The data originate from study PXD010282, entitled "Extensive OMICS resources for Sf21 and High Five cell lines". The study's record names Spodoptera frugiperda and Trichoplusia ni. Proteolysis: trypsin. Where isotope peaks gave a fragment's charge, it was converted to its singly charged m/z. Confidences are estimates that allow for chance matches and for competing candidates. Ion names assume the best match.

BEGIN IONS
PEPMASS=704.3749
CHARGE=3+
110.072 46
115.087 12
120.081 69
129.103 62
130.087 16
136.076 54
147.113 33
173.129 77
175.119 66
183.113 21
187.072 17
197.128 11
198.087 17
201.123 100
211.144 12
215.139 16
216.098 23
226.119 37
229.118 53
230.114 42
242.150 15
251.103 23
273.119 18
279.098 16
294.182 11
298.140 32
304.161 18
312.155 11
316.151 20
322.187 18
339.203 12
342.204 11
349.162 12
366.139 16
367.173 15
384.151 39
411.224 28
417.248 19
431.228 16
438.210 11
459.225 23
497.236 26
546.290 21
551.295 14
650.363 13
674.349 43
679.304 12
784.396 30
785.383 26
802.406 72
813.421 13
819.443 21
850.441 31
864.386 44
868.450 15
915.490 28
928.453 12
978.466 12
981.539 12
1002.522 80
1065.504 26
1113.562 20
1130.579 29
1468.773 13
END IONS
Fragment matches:
- y1, 175.119
- b2, 187.072
- int GSQ, 273.119
- y2, 304.161
- int PQI, 339.203
- b4-H2O, 384.151
- y3, 417.248
- b5-H2O, 497.236
- y4, 546.290
- y5, 674.349
- y6-H2O, 784.396
- y6-NH3, 785.383
- y6, 802.406
- b8-H2O, 850.441
- b8, 868.450
- y7, 915.490
- b9, 981.539
- y8, 1002.522
- y9-NH3, 1113.562
- y9, 1130.579
- y12, 1468.773
Top candidate: EGSQLKPQIQSIQQEIER
Probability correct: 99%
Chemical formula: C89H151N27O32
Theoretical neutral mass: 2110.1018 Da
Precursor mass error: +0.5 ppm
Share of listed intensity explained: 36%
Cleavages seen: 12 of 17
Precursor neutral mass: 2110.103 Da
Termini: one end was not made by the enzyme